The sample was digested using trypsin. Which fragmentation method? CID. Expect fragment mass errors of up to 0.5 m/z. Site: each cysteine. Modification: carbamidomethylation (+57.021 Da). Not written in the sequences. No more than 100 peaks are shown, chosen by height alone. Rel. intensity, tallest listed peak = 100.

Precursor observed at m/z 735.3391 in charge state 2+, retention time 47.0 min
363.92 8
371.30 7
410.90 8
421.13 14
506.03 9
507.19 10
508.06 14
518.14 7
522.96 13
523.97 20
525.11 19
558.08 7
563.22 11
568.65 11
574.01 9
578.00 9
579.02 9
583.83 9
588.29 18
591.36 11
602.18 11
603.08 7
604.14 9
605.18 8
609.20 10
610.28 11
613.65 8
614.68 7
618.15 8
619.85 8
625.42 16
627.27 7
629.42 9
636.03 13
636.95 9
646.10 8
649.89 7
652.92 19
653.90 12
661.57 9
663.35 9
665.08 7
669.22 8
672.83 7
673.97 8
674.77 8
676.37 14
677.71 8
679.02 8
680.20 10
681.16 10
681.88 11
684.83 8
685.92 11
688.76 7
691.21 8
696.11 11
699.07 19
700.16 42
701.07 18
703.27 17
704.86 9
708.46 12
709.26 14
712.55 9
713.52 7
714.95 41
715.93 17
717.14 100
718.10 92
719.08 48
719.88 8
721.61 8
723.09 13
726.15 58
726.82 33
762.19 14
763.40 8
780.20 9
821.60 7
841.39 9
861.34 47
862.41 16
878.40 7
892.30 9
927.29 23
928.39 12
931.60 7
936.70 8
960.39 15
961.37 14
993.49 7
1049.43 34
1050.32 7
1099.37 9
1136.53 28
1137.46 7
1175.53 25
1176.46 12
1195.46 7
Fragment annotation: 602.18 [y6]; 762.19 [y7]; 861.34 [y8]; 960.39 [y9]; 1175.53 [y12]; 588.29 [y12++]; 609.20 [b6]; 708.46 [b7]; 421.13 [b4-H2O]; 591.36 [b6-H2O]; 726.15 [prec-H2O++]; 862.41 [y8 iso1]; 1176.46 [y12 iso1]
ID: FFSGAVVCDDAGPK
Probability: 0.90
Elemental formula: C65H96N16O21S; Monoisotopic mass: 1468.6657 Da; Intensity explained: 18%; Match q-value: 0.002; Measured neutral mass: 1468.664 Da